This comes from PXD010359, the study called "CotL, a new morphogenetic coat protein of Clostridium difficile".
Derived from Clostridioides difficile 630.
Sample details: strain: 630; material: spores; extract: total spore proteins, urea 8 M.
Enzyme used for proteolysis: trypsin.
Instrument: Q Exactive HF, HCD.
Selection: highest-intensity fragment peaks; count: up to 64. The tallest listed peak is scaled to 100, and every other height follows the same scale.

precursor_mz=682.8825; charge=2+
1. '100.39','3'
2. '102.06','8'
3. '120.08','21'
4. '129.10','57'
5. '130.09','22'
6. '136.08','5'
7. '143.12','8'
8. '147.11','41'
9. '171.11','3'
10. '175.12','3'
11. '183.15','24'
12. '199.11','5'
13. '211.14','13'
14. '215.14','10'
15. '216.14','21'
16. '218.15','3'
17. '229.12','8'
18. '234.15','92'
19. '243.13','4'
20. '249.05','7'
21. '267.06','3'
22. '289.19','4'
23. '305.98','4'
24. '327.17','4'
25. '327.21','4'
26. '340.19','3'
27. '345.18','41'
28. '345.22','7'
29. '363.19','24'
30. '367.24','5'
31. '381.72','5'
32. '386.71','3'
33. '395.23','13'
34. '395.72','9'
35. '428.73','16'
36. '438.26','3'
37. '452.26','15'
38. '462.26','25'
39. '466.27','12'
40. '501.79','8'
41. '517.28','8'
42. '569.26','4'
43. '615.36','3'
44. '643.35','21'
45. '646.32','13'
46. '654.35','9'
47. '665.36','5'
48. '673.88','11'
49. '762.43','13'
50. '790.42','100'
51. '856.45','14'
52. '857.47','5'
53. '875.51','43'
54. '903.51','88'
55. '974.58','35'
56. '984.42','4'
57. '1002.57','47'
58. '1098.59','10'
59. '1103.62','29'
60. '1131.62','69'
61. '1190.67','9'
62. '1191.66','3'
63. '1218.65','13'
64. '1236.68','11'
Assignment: GLRGTSAFIVESK
ID confidence: 99%
Modified residues: none | Theoretical neutral mass: 1363.7460 Da | Precursor mass error: +3.3 ppm | Intensity explained: 78% | Cleavages seen: 8 of 12 | Organism: Clostridioides difficile | Measured neutral mass: 1363.750 Da | Order not fixed by the main ion series: G1-L2, G4-A7
Identified fragments:
790.42	b8
234.15	y2
903.51	b9
1131.62	b11
129.10	y1-H2O
1002.57	b10
875.51	a9
345.18	y3-H2O
147.11	y1
974.58	a10
1103.62	a11
462.26	y4
363.19	y3
130.09	y1-NH3
643.35	b7
216.14	y2-H2O
120.08	Imm-F
452.26	b9++
762.43	a8
1218.65	b12
673.88	precursor-H2O++
395.72	b8++
143.12	a2
229.12	VE internal
102.06	Imm-E
501.79	b10++
327.21	b3
171.11	b2
615.36	a7
386.71	b8-H2O++